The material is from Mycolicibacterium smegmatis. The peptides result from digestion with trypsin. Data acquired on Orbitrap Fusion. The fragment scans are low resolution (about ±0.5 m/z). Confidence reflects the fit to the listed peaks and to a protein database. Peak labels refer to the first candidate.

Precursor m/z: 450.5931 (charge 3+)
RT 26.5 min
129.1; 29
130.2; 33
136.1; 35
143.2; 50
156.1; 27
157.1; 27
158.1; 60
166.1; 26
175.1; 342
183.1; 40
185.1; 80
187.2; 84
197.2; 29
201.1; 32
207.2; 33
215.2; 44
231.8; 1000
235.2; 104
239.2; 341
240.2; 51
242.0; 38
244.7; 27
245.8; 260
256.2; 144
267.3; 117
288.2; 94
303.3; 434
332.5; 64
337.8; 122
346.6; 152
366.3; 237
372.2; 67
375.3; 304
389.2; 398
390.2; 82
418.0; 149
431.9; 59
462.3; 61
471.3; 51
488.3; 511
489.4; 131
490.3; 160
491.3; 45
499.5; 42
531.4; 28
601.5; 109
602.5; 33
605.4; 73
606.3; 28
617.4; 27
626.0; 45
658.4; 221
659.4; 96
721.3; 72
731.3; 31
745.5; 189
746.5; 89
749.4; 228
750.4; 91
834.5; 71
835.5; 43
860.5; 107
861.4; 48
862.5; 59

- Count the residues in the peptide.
  Its length is 12 residues.

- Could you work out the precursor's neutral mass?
  The neutral mass is 1348.757 Da, from (m/z − 1.00728) × 3.

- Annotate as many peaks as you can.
  b6^3+ 231.8, y4 488.3, b5^2+ 303.3, y3 389.2, y1 175.1, b2-17 239.2, b7^2+ 375.3, b4^2+ 245.8, b7-18^2+ 366.3, b7 749.4, y6 658.4, y7 745.5, b4 490.3, b6^2+ 346.6, b2 256.2, y4 isotope 489.4, b6-18^2+ 337.8, y5 601.5, y8 860.5, y6 isotope 659.4, y2 288.2, b7 isotope 750.4, y7 isotope 746.5, y3 isotope 390.2, b5 605.4, y3-17 372.2, a4 462.3, y1-17 158.1, b8 862.5, b8^2+ 431.9, y4-17 471.3, y8 isotope 861.4, y11^2+ 626.0, b4 isotope 491.3, y9^2+ 499.5, y5 isotope 602.5, b7-18 731.3, b5 isotope 606.3, y1-18 157.1

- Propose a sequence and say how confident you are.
  VRPHDSGLVTLR (very strong, 99%)